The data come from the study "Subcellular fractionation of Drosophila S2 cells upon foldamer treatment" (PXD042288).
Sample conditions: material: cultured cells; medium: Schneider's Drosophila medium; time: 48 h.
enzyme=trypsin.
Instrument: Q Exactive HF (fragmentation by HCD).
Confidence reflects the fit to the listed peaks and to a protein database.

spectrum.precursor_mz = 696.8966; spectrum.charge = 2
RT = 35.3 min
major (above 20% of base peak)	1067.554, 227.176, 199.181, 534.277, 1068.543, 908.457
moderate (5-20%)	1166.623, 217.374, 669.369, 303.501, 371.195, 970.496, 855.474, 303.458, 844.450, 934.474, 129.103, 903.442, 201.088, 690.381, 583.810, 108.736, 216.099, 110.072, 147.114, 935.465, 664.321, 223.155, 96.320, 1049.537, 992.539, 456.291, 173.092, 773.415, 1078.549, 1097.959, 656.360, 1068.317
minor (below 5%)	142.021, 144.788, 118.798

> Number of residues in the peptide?
Number of residues: 13.

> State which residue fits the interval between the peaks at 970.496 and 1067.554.
The gap is 97.058, which matches proline (P), residue mass 97.053.

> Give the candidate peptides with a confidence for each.
IIVPDSVHQASVK
Confidence in the match: firm, 99%

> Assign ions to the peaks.
1067.554 is y(10)+ | 227.176 is b(2)+ | 199.181 is a(2)+ | 534.277 is y(10)++ | 1166.623 is y(11)+ | 669.369 is y(6)+ | 970.496 is y(9)+ | 855.474 is y(8)+ | 129.103 is y(1)-H2O+ | 583.810 is y(11)++ | 110.072 is immonium H | 147.114 is y(1)+ | 1049.537 is y(10)-H2O+

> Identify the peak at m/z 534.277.
m/z 534.277 is labelled y(10)++, which refers to the last 10 residues (PDSVHQASVK), charge 2+.

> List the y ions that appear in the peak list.
y1, y6, y8, y9, y10 and y11.

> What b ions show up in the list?
b2.